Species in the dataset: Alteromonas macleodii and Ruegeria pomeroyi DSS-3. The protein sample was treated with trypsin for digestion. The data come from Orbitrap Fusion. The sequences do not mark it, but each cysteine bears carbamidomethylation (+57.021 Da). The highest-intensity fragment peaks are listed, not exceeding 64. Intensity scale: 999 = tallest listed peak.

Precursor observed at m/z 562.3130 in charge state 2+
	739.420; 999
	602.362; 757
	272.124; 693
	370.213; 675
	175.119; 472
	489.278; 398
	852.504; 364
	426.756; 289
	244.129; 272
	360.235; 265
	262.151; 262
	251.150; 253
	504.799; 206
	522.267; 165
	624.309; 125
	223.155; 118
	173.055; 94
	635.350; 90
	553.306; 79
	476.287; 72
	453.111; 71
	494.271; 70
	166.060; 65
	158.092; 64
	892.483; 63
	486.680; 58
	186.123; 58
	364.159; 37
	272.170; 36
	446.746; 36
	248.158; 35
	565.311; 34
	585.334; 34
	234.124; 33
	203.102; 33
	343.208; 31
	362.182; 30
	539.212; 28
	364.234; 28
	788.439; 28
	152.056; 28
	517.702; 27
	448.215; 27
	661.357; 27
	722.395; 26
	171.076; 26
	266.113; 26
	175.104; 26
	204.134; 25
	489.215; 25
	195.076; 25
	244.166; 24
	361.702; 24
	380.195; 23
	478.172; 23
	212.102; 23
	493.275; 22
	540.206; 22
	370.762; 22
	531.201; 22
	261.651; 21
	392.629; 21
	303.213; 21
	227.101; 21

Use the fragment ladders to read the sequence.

A neutral mass of 1122.611 Da follows from the precursor at m/z 562.3130 with charge 2+.

For the y series, read from the C-terminus and start from water plus a proton (19.018):
y1 175.119: +156.101 = R
y2 303.213: +128.094 = K
y3 360.235: +57.022 = G
y4 489.278: +129.043 = E
y5 602.362: +113.084 = L/I
y6 739.420: +137.058 = H
y7 852.504: +113.084 = L/I
Subtract the last y ion from the whole peptide (MH+): 271.11 = a gap consistent with D + R

b series, read from the N-terminus, beginning at a proton (1.007):
b2 173.055: +172.048 = a gap consistent with D + G
b3 272.124: +99.069 = V
b5 522.267: +250.143 = a gap consistent with H + L/I
b6 635.350: +113.083 = L/I

The steps fix <172.048>VLHLEGKR, where a mass stands for residues that they leave open. L stands for leucine or isoleucine, which have the same mass.

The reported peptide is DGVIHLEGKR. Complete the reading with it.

172.048 Da is DG, whose residues add up to 172.048.
Peptide mass: 1122.615 Da (calculated).

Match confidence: 99%
Annotated peaks:
175.119  y1
303.213  y2
360.235  y3
489.278  y4
602.362  y5
739.420  y6
370.213  y6++
852.504  y7
426.756  y7++
476.287  y8++
504.799  y9++
173.055  b2
272.124  b3
522.267  b5
635.350  b6
158.092  y1-NH3
343.208  y3-NH3
585.334  y5-NH3
722.395  y6-NH3
361.702  y6-NH3++
244.129  a3
494.271  a5
553.306  p-H2O++
186.123  int. GK
223.155  int. IH-CO
251.150  int. IH
362.182  int. HLE-H2O
364.234  int. IHL
380.195  int. HLE
493.275  int. IHLE